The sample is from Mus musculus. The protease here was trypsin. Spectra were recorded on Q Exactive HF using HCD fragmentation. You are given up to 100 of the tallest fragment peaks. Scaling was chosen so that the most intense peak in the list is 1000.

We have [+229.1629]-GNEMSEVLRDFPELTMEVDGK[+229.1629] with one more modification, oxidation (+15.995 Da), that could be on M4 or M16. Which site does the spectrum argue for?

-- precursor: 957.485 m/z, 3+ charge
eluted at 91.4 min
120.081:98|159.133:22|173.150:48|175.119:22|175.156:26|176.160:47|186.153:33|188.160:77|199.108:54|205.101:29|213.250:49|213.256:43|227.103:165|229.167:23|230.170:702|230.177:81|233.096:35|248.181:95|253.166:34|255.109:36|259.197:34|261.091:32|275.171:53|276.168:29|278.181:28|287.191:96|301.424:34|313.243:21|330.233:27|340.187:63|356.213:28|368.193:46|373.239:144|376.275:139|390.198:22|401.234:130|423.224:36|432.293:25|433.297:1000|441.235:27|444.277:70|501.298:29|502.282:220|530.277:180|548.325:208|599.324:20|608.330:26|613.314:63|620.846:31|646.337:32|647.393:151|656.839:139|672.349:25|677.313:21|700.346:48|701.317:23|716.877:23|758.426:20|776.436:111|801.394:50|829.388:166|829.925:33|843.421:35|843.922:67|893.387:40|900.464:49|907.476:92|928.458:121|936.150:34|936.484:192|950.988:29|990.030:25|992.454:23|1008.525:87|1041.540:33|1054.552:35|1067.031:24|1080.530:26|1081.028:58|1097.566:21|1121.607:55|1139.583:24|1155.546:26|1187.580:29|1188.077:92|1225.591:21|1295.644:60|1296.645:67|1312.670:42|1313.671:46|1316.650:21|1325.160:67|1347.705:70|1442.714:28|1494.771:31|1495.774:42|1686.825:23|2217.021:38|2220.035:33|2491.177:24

Modified at M4: [+229.1629]-GNEM[+15.9949]SEVLRDFPELTMEVDGK[+229.1629]. The fragment evidence, y6+ at 907.476, y7+ at 1008.525 and y10+ at 1347.705, agrees with M4 but not with M16.

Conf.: 0.99
Peaks accounted for:
| m/z | ion |
|---|---|
| 376.275 | y1+ +K[+229.1629] |
| 433.297 | y2+ +G |
| 548.325 | y3+ +D |
| 647.393 | y4+ +V |
| 776.436 | y5+ +E |
| 907.476 | y6+ +M |
| 1008.525 | y7+ +T |
| 1121.607 | y8+ +L |
| 1347.705 | y10+ +PE |
| 1494.771 | y11+ +F |
| 1097.566 | y17++ |
| 287.191 | b1+ +[+229.1629]-G |
| 401.234 | b2+ +N |
| 530.277 | b3+ +E |
| 677.313 | b4+ +M[+15.9949] |
| 893.387 | b6+ +SE |
| 992.454 | b7+ +V |
| 758.426 | y5-H2O+ |
| 613.314 | b4-CH4SO+ |
| 700.346 | b5-CH4SO+ |
| 829.388 | b6-CH4SO+ |
| 928.458 | b7-CH4SO+ |
| 1041.540 | b8-CH4SO+ |
| 1312.670 | b10-CH4SO+ |
| 259.197 | a1+ |
| 373.239 | a2+ |
| 502.282 | a3+ |
| 936.150 | p-CH4SO+++ |
| 199.108 | int(PE-CO) |
| 205.101 | int(TM-CO) |
| 227.103 | int(PE) |
| 233.096 | int(TM) |
| 261.091 | int(ME) |
| 340.187 | int(PEL) |
| 441.235 | int(PELT) |
| 701.317 | int(PELTME) |
| 120.081 | F immonium |
| 230.170 | intact tag |
| 1313.671 | b10-CH4SO+ isotope |
| 1495.774 | y11+ isotope |